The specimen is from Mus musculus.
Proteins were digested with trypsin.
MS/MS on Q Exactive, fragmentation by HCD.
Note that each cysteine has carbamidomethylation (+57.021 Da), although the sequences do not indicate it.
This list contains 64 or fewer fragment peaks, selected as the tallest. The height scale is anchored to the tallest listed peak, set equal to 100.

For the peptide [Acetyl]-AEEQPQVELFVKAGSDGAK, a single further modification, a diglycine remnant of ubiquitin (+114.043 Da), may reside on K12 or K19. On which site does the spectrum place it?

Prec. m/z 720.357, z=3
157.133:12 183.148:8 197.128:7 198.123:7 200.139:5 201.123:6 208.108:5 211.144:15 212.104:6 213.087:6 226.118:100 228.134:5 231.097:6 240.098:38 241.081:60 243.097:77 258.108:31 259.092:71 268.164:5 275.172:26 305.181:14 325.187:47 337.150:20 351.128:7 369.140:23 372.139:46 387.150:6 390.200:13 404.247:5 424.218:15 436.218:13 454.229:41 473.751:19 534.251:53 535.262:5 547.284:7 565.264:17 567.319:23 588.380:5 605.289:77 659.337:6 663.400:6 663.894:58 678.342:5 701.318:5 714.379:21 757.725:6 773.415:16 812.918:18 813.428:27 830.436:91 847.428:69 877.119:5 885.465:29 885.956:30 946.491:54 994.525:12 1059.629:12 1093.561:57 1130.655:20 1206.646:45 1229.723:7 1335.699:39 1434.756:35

The modification resides on K12; written in full, [Acetyl]-AEEQPQVELFVK[GG]AGSDGAK. With the modification on K12 there is a fit to y3 at 275.172, y6 at 534.251 and y7 at 605.289; with it on K19 there is not.

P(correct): 0.99
What each peak is:
int QP-CO	198.12
y2-H2O	200.14
y2-NH3	201.12
int QP	226.12
int QV	228.13
int EE-CO	231.10
int EQ-H2O	240.10
int EE-H2O	241.08
b2	243.10
int EQ	258.11
int EE	259.09
y3	275.17
int PQV	325.19
int EEQ-H2O	369.14
b3	372.14
int EEQ	387.15
y4	390.20
y8^2+	424.22
int PQVE	454.23
y9^2+	473.75
y6	534.25
y10^2+	547.28
y7	605.29
y12-H2O^2+	659.34
int PQVELF	714.38
y15^2+	830.44
y8	847.43
y16-H2O^2+	885.47
y16-NH3^2+	885.96
y9	946.49
y10	1093.56
y11	1206.65
y12	1335.70
y13	1434.76